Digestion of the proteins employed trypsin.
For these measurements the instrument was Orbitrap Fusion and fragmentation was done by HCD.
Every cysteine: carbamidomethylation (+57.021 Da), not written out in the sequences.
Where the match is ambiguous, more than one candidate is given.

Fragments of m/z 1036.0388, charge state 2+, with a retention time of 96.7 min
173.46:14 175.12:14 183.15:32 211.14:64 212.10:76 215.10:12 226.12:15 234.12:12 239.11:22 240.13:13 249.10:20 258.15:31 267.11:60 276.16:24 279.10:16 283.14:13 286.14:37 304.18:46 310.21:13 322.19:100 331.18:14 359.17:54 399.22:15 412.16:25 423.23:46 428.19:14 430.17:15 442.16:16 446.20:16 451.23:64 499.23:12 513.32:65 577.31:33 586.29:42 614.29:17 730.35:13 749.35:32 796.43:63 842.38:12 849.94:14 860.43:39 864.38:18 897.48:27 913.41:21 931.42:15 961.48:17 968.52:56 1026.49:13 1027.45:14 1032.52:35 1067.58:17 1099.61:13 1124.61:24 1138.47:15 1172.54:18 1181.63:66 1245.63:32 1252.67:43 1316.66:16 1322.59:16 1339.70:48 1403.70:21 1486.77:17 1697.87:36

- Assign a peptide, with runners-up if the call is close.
  LPVPNFSAGGVATPADAALM[+15.9949]R
Confidence in the match: 99%
Could also be: none in contention

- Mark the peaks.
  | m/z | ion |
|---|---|
| 175.12 | y1 |
| 183.15 | a2 |
| 211.14 | b2 |
| 310.21 | b3 |
| 513.32 | y5-CH4SO |
| 577.31 | y5 |
| 586.29 | y12-NH3²⁺ |
| 796.43 | y8-CH4SO |
| 860.43 | y8 |
| 897.48 | y9-CH4SO |
| 961.48 | y9 |
| 968.52 | y10-CH4SO |
| 1032.52 | y10 |
| 1067.58 | y11-CH4SO |
| 1124.61 | y12-CH4SO |
| 1181.63 | y13-CH4SO |
| 1245.63 | y13 |
| 1252.67 | y14-CH4SO |
| 1316.66 | y14 |
| 1339.70 | y15-CH4SO |
| 1403.70 | y15 |
| 1486.77 | y16-CH4SO |
| 1697.87 | y18-CH4SO |
Apparently also in the isolation window: AIHEYTESLYDYYFEK, charge 2, m/z 1035.98; its peaks: y2 276.16, b3 322.19, y3 423.23, b4 451.23, b5 614.29, y5 749.35, y6 864.38, b8 931.42, b11 1322.59